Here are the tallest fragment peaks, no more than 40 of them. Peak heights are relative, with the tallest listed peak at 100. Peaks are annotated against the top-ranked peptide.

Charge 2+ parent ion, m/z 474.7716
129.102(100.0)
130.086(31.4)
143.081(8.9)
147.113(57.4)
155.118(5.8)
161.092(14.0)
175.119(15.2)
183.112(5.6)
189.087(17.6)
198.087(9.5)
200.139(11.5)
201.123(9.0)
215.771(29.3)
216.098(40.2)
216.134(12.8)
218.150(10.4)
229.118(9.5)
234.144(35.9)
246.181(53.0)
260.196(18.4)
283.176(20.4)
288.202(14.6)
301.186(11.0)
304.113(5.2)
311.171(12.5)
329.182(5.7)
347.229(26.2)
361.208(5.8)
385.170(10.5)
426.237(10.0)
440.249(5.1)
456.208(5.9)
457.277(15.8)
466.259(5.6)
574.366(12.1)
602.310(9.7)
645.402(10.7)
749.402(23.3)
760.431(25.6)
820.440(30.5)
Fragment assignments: [(147.113, "y1 +K"), (234.144, "y2 +S"), (347.229, "y3 +L"), (749.402, "y7"), (820.440, "y8 +A"), (200.139, "b2 +KA"), (329.182, "b3 +E"), (602.310, "b6 +ATT"), (129.102, "y1-H2O"), (130.086, "y1-NH3"), (216.134, "y2-H2O"), (183.112, "b2-NH3"), (311.171, "b3-H2O"), (301.186, "a3"), (466.259, "precursor-NH3++")]
Matches:
* KAEATTLSK (99%)
PTMs: none
Chemical formula: C40H73N11O15
Share of listed intensity explained: 50%
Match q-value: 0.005
Order taken from the database: A4-T6

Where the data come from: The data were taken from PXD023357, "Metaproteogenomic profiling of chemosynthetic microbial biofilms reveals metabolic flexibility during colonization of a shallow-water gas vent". Conditions of this sample: organism: microbial mat metagenome (Epsilon- and Gammaproteobacteria); material: filamentous microbial biofilm; setting: shallow-water marine gas vent, about 3 m depth; extract: total protein, Laemmli buffer and urea, in-gel trypsin digest; method: label-free nanoLC-MS/MS, C18, Q Exactive HF, data-dependent acquisition. Digestion of the proteins employed trypsin.